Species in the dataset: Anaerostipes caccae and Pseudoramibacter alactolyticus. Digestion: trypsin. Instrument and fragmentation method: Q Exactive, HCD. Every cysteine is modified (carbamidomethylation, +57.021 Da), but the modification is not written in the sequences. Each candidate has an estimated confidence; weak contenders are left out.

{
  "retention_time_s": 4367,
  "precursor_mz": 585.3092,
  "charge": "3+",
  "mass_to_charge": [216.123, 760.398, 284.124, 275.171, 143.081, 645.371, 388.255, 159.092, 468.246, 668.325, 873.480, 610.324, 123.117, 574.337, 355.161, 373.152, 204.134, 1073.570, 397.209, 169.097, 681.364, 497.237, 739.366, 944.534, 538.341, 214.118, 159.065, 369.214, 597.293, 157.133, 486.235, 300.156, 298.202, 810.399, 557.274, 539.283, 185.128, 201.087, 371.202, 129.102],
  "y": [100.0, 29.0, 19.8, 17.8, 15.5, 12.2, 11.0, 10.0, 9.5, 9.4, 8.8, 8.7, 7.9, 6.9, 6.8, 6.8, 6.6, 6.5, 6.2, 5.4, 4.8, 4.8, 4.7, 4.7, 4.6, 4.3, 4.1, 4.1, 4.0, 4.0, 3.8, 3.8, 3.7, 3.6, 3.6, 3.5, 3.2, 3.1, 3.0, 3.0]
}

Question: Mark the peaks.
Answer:
  760.40 y7
  284.12 internal PAD
  275.17 y3
  143.08 b2
  645.37 y6
  388.26 y4
  159.09 Imm-W
  468.25 internal PADLA
  873.48 y8
  610.32 b7
  574.34 y5
  355.16 internal APAD
  373.15 internal DAW
  204.13 y2
  1073.57 y10
  397.21 internal PADL
  169.10 internal AP
  681.36 b8
  497.24 b6
  214.12 b3
  157.13 internal LA-CO
  486.24 internal IDAW
  300.16 internal ADL
  810.40 b9
  185.13 internal LA
  201.09 internal AE
  129.10 y1-H2O

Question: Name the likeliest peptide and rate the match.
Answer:
1. AAAPADLAEAIDAWIAGK (high)

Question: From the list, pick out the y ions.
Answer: y2, y3, y4, y5, y6, y7, y8 and y10.

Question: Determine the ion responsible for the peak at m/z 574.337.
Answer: For m/z 574.337, the assignment is y5: the last 5 residues (WIAGK), charge 1+.

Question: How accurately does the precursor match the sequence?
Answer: The theoretical value, m/z 585.3088, yields a relative error of +0.6 ppm.